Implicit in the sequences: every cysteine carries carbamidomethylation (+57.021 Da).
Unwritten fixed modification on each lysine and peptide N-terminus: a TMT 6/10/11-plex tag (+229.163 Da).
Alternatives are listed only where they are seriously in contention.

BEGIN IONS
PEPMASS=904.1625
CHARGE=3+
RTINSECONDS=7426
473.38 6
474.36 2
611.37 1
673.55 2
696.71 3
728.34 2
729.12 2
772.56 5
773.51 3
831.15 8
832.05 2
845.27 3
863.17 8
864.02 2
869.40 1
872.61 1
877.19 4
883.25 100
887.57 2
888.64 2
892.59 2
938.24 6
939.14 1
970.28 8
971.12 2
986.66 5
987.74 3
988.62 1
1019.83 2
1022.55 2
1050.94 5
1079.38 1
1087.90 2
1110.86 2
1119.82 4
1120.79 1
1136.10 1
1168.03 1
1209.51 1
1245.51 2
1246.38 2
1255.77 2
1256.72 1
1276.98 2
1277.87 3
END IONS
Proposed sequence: FSM(+15.99)PGFKGEGPDVDVSLPK (good)
PTMs: oxidation on M3 | Precursor error: +0.0 ppm | Intensity explained: 26% | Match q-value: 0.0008 | Protein's organism: Homo sapiens | Measured neutral mass: 2709.466 Da | Stretches of unproven order: F1-M3, P4-E9, G10-D12, V13-D14, S16-L17, P18-K19
Fragment annotation: 473.38 = y2; 474.36 = y2 iso1; 673.55 = y4; 728.34 = b9^2; 772.56 = y5; 773.51 = y5 iso1; 863.17 = b12^2; 970.28 = b14^2; 986.66 = y7; 987.74 = y7 iso1; 1019.83 = b15^2; 1050.94 = y16^2; 1119.82 = b17^2; 1255.77 = y10; 1256.72 = y10 iso1

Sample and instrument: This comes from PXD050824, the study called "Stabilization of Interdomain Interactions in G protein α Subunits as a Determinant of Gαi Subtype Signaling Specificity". The biological material was derived from Homo sapiens. Protein digestion was performed with trypsin. Measured on Orbitrap Fusion (CID). The fragment scans are low resolution (about ±0.5 m/z).